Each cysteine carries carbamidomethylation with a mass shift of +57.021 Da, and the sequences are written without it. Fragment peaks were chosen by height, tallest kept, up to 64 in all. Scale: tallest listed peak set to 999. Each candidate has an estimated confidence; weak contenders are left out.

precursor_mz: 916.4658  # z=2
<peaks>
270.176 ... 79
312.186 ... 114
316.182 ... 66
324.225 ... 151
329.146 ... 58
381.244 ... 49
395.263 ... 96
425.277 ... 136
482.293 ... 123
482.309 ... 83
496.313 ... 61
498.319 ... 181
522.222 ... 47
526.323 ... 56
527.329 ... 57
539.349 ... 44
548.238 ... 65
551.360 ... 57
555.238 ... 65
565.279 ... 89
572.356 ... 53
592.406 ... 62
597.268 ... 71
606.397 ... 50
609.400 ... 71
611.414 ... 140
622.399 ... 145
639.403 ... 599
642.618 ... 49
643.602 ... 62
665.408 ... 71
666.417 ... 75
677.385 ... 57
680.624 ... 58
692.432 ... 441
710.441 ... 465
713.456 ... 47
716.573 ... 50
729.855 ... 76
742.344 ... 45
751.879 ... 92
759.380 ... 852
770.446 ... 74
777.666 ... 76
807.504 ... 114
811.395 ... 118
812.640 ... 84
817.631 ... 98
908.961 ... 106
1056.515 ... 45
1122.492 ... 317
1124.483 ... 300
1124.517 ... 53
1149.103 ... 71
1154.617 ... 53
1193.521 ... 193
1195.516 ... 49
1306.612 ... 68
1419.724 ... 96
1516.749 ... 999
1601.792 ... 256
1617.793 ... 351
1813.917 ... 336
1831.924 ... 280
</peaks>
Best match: TLTPLLAPDVMDNFER
Conf.: probable
Modifications: none; Chemical formula: C81H130N20O26S; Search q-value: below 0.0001; Termini: one end was not made by the enzyme
Fragment annotation:
mz,ion
316.182,b3
324.225,int(PLL)
395.263,int(PLLA)
425.277,int(LTPL)
526.323,b5
548.238,y4-NH3
565.279,y4
597.268,y10^2
611.414,a6
639.403,b6
692.432,b7-H2O
710.441,b7
807.504,b8
1122.492,y9
1193.521,y10
1306.612,y11
1516.749,y13
1617.793,y14
1831.924,precursor

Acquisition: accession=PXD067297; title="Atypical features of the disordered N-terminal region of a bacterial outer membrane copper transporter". The biological material was derived from Caulobacter vibrioides NA1000. Protease: trypsin. The mass spectrometer was timsTOF Pro.